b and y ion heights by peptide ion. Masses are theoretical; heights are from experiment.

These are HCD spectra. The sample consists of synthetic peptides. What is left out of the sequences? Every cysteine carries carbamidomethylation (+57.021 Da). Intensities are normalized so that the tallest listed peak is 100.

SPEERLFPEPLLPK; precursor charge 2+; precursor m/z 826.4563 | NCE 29
244.166 → 100.0 y2+
1408.747 → 58.8 b12+
1085.526 → 28.1 b9+
591.793 → 20.9 b10++
1295.663 → 18.7 b11+
648.335 → 17.7 b11++
859.431 → 14.2 b7+
567.386 → 13.6 y5+
357.250 → 10.7 y3+
543.267 → 8.6 b9++
704.877 → 6.9 b12++
147.113 → 6.9 y1+
669.893 → 5.8 y11++
793.482 → 4.3 y7+
712.362 → 2.2 b6+
599.278 → 2.1 b5+
605.371 → 1.5 y10++
734.414 → 1.3 y12++
478.745 → 1.2 b8++
430.219 → 1.2 b7++
782.940 → 1.1 y13++
940.550 → 1.0 y8+
185.092 → 0.7 b2+
956.484 → 0.6 b8+
753.404 → 0.5 b13++
1053.634 → 0.4 y9+
470.334 → 0.4 y4+
1182.579 → 0.4 b10+
314.135 → 0.3 b3+

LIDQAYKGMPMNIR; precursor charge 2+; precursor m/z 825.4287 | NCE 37
818.401 → 100.0 y7+
1109.559 → 49.4 y9+
946.496 → 44.7 y8+
630.339 → 44.5 y5+
175.119 → 29.0 y1+
1180.597 → 24.0 y10+
761.380 → 19.6 y6+
1423.682 → 16.5 y12+
342.202 → 13.6 b3+

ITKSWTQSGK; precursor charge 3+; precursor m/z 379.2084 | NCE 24
520.273 → 100.0 y5+
511.767 → 72.2 y9++
793.384 → 32.5 y7+
461.243 → 19.5 y8++
291.166 → 8.7 y3+
706.352 → 5.8 y6+
419.225 → 5.3 y4+
215.139 → 3.1 b2+
204.134 → 2.5 y2+
147.113 → 2.0 y1+
359.200 → 0.7 b6++
260.640 → 0.6 y5++
616.345 → 0.5 b5+
717.393 → 0.4 b6+
308.676 → 0.4 b5++
430.266 → 0.2 b4+
210.116 → 0.2 y4++
353.680 → 0.2 y6++

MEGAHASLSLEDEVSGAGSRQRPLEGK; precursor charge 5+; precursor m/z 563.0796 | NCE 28
671.863 → 100.0 y13++
562.624 → 39.0 y16+++
721.397 → 32.7 y14++
843.432 → 27.4 y16++
628.347 → 22.1 y12++
605.638 → 21.9 y17+++
448.244 → 21.5 y13+++
907.953 → 18.3 y17++
884.393 → 15.8 b9+
481.267 → 14.5 y14+++
785.918 → 13.9 y15++
643.333 → 11.9 y18+++
621.277 → 10.8 b12++
524.281 → 10.4 y15+++
204.134 → 9.9 y2+
261.090 → 9.6 b2+
797.361 → 7.4 b8+
442.700 → 6.8 b9++
735.332 → 5.5 b14++
997.477 → 5.4 b10+
342.642 → 4.3 b7++
499.242 → 4.3 b10++
684.277 → 4.1 b7+
685.798 → 4.0 b13++
147.113 → 3.6 y1+
419.234 → 3.5 y12+++
599.836 → 3.2 y11++
263.608 → 2.8 b5++
1008.011 → 2.6 y19++
526.208 → 2.6 b5+
597.245 → 2.5 b6+
299.126 → 2.2 b6++
399.184 → 2.2 b8++
710.038 → 2.1 y20+++
1241.547 → 1.6 b12+

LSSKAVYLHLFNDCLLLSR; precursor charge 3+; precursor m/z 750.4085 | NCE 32
1137.572 → 100.0 y9+
1250.656 → 54.0 y10+
990.504 → 53.8 y8+
500.285 → 40.9 b9++
917.488 → 37.2 y15++
750.903 → 36.5 y12++
761.434 → 33.6 y6+
862.503 → 33.2 b8+
694.361 → 28.5 y11++
876.461 → 24.2 y7+
175.119 → 22.4 y1+
881.969 → 22.2 y14++
832.435 → 16.0 y13++
488.319 → 15.6 y4+
1025.051 → 15.2 y17++
201.123 → 15.0 b2+
981.535 → 12.5 y16++
487.287 → 11.6 b5+
375.235 → 10.6 y3+
749.419 → 10.5 b7+
556.827 → 10.2 b10++
601.403 → 9.4 y5+
1068.567 → 6.0 y18++
262.151 → 5.9 y2+
687.382 → 5.0 b12++

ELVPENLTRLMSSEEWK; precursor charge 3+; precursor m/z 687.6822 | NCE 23
860.422 → 100.0 y14++
243.134 → 22.9 b2+
909.956 → 12.5 y15++
342.202 → 8.8 b3+
765.341 → 3.2 y6+
747.375 → 2.9 y12++
682.341 → 2.2 b6+
811.896 → 2.1 y13++
633.811 → 1.8 y10++
333.192 → 1.6 y2+
690.353 → 0.8 y11++
678.309 → 0.8 y5+
583.287 → 0.7 y9++
896.382 → 0.7 y7+
147.113 → 0.6 y1+
448.695 → 0.3 y7++
1009.466 → 0.3 y8+
462.235 → 0.3 y3+
526.790 → 0.2 b9++
591.277 → 0.2 y4+